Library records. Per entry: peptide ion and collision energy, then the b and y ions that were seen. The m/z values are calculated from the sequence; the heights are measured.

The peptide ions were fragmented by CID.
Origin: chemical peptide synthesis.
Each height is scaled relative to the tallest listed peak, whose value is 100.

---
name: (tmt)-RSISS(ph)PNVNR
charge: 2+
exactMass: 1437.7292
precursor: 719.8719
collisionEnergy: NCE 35
ions:
  289.162: 6  # y2
  300.167: 1  # y5^2
  383.666: 5  # y6^2
  386.271: 17  # b1
  388.230: 4  # y3
  420.713: 2  # b5^2
  427.182: 2  # y7^2
  469.239: 2  # b6^2
  473.303: 5  # b2
  502.273: 3  # y4
  526.260: 4  # b7^2
  527.240: 2  # y9^2
  575.795: 3  # b8^2
  586.387: 15  # b3
  599.326: 100  # y5
  632.816: 10  # b9^2
  673.419: 20  # b4
  766.324: 4  # y6
  840.418: 7  # b5
  853.356: 5  # y7
  937.471: 4  # b6
  966.440: 4  # y8
  1051.514: 3  # b7
  1053.472: 15  # y9
  1150.582: 7  # b8
  1264.625: 13  # b9

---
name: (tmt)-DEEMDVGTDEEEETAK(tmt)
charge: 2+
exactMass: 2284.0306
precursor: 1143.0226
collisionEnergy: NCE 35
ions:
  345.197: 2  # b1
  376.276: 15  # y1
  447.313: 4  # y2
  474.240: 9  # b2
  548.361: 10  # y3
  603.282: 20  # b3
  677.403: 5  # y4
  718.851: 1  # y11^2
  734.323: 10  # b4
  806.446: 13  # y5
  849.350: 100  # b5
  906.406: 5  # y14^2
  935.488: 11  # y6
  948.418: 28  # b6
  970.928: 8  # y15^2
  1005.440: 6  # b7
  1064.531: 45  # y7
  1106.487: 16  # b8
  1179.558: 10  # y8
  1221.514: 33  # b9
  1280.605: 8  # y9
  1337.627: 35  # y10
  1350.557: 9  # b10
  1436.695: 44  # y11
  1479.599: 5  # b11
  1551.722: 9  # y12
  1608.642: 6  # b12
  1682.763: 9  # y13
  1737.685: 3  # b13
  1811.805: 5  # y14
  1838.732: 3  # b14
  1909.769: 4  # b15
  1940.848: 9  # y15

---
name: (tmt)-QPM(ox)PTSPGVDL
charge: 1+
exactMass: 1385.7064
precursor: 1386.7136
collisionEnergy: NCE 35
ions:
  455.282: 2  # b2
  500.271: 16  # y5
  587.304: 6  # y6
  602.317: 16  # b3
  785.404: 26  # y8
  800.417: 14  # b5
  887.449: 45  # b6
  984.502: 1  # b7
  1029.492: 100  # y10
  1041.524: 4  # b8
  1140.592: 30  # b9
  1255.619: 88  # b10

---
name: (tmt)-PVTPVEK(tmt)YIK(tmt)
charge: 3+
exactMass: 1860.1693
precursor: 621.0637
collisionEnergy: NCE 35
ions:
  188.642: 1  # y1^2
  327.223: 1  # b1
  376.276: 13  # y1
  426.291: 11  # b2
  489.360: 8  # y2
  505.344: 41  # y4^2
  527.339: 17  # b3
  569.865: 12  # y5^2
  605.384: 18  # b7^2
  652.423: 12  # y3
  667.926: 56  # y7^2
  686.916: 8  # b8^2
  718.450: 16  # y8^2
  723.460: 3  # b5
  743.458: 17  # b9^2
  767.984: 5  # y9^2
  852.503: 100  # b6
  1009.681: 1  # y4
  1138.724: 1  # y5
  1334.845: 2  # y7

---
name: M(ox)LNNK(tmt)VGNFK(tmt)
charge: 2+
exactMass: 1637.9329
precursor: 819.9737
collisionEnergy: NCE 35
ions:
  375.170: 10  # b3
  376.276: 100  # y1
  423.739: 2  # b5^2
  473.273: 17  # b6^2
  489.213: 5  # b4
  501.784: 2  # b7^2
  523.344: 29  # y2
  558.805: 7  # b8^2
  575.871: 27  # y6^2
  632.339: 27  # b9^2
  632.893: 41  # y7^2
  637.387: 27  # y3
  689.914: 83  # y8^2
  694.409: 90  # y4
  746.456: 46  # y9^2
  793.477: 85  # y5
  846.471: 32  # b5
  945.539: 41  # b6
  1002.560: 10  # b7
  1116.603: 22  # b8
  1150.735: 29  # y6
  1263.672: 37  # b9
  1264.778: 24  # y7
  1378.821: 5  # y8

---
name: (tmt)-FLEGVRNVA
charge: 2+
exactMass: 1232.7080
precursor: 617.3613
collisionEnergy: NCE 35
ions:
  230.137: 29  # y4^2
  308.182: 3  # y6^2
  377.239: 39  # b1
  459.267: 10  # y4
  466.282: 90  # b6^2
  490.323: 35  # b2
  523.303: 100  # b7^2
  572.837: 39  # b8^2
  619.365: 60  # b3
  676.387: 32  # b4
  744.400: 29  # y7
  775.455: 46  # b5
  857.484: 50  # y8
  931.556: 2  # b6
  1045.599: 1  # b7

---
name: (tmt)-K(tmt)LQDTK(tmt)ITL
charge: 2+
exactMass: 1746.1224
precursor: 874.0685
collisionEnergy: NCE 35
ions:
  472.302: 4  # b4^2
  587.428: 23  # b1
  700.512: 14  # b2
  701.455: 69  # b6^2
  703.492: 7  # y4
  757.997: 75  # b7^2
  804.539: 78  # y5
  808.521: 27  # b8^2
  828.571: 11  # b3
  919.566: 7  # y6
  943.598: 100  # b4
  1044.645: 3  # b5
  1047.625: 8  # y7
  1160.709: 20  # y8

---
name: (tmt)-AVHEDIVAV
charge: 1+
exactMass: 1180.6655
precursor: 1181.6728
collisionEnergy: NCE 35
ions:
  400.276: 4  # b2
  537.335: 7  # b3
  666.377: 10  # b4
  781.404: 66  # b5
  782.404: 9  # y7
  881.473: 2  # y8
  894.488: 62  # b6
  993.557: 100  # b7
  1064.594: 78  # b8

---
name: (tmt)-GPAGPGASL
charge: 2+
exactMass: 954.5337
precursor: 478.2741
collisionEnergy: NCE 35
ions:
  219.134: 55  # y2
  290.171: 2  # y3
  444.245: 24  # y5
  455.282: 35  # b3
  501.267: 27  # y6
  512.303: 27  # b4
  666.377: 10  # b6
  669.357: 2  # y8
  737.414: 100  # b7
  824.446: 8  # b8

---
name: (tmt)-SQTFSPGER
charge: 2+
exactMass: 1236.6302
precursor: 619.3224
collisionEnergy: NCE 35
ions:
  175.119: 5  # y1
  229.622: 1  # y4^2
  304.162: 1  # y2
  317.202: 14  # b1
  361.183: 1  # y3
  397.196: 1  # y7^2
  445.261: 17  # b2
  458.236: 32  # y4
  545.268: 19  # y5
  546.308: 27  # b3
  692.336: 21  # y6
  693.377: 46  # b4
  780.409: 100  # b5
  793.384: 23  # y7
  921.442: 16  # y8
  934.483: 9  # b7
  1063.526: 51  # b8

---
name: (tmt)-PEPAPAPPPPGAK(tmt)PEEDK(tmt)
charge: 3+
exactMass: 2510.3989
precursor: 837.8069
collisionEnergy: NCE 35
ions:
  375.198: 2  # y4^2
  376.276: 37  # y1
  456.266: 64  # b2
  491.303: 8  # y2
  553.318: 5  # b3
  602.353: 8  # y6^2
  620.345: 8  # y3
  624.355: 42  # b4
  637.871: 4  # y7^2
  666.382: 6  # y8^2
  714.909: 8  # y9^2
  721.408: 3  # b5
  749.388: 2  # y4
  763.435: 66  # y10^2
  792.445: 100  # b6
  811.961: 40  # y11^2
  846.441: 49  # y5
  860.488: 81  # y12^2
  889.498: 6  # b7
  896.006: 3  # y13^2
  944.533: 36  # y14^2
  946.538: 10  # b15^2
  980.051: 3  # y15^2
  1011.059: 11  # b16^2
  1028.578: 74  # y16^2
  1068.573: 70  # b17^2
  1093.099: 1  # y17^2
  1203.698: 4  # y6
  1237.678: 2  # b11
  1274.736: 2  # y7
  1308.715: 5  # b12
  1331.757: 4  # y8
  1428.810: 13  # y9
  1525.863: 18  # y10
  1622.915: 10  # y11
  1719.968: 7  # y12

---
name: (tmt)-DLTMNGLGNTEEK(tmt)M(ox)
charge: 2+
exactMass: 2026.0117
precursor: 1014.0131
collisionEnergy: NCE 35
ions:
  345.197: 15  # b1
  458.281: 15  # b2
  559.329: 15  # b3
  690.369: 15  # b4
  804.412: 23  # b5
  882.444: 15  # y5
  931.490: 69  # b13^2
  974.518: 23  # b7
  996.487: 23  # y6
  1053.508: 8  # y7
  1223.614: 100  # y9

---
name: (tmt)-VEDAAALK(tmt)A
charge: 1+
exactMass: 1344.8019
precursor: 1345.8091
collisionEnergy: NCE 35
ions:
  447.313: 5  # y2
  458.281: 2  # b2
  560.397: 7  # y3
  573.308: 17  # b3
  631.434: 7  # y4
  644.345: 8  # b4
  702.471: 6  # y5
  715.382: 16  # b5
  773.508: 28  # y6
  786.419: 25  # b6
  888.535: 7  # y7
  899.504: 25  # b7
  1017.578: 10  # y8
  1256.761: 100  # b8

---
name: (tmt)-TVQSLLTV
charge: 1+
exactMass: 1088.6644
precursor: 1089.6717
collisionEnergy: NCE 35
ions:
  331.218: 2  # b1
  430.286: 7  # b2
  558.345: 15  # b3
  645.377: 23  # b4
  758.461: 60  # b5
  759.461: 7  # y7
  871.545: 100  # b6
  972.593: 68  # b7